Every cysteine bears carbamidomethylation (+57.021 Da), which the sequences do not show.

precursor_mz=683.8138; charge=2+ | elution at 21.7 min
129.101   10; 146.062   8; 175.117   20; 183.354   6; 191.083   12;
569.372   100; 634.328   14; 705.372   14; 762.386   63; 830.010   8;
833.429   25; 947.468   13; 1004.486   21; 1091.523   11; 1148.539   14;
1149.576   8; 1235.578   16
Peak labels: {"y1": 175.117, "y5": 634.328, "y6": 705.372, "y7": 762.386, "y8": 833.429, "y9": 947.468, "y10": 1004.486, "y11": 1091.523, "y12": 1148.539, "y13": 1235.578, "a2": 191.083}
Candidate: MSGSGNAGATNMLR
Estimated probability: 99%
Molecular formula: C52H91N19O20S2
Monoisotopic mass: 1365.6129 Da
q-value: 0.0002
Precursor neutral mass: 1365.613 Da
Residues the ladder does not order: T10-L13

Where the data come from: The enzyme used for digestion was trypsin. Acquired on Orbitrap Exploris 480 with HCD.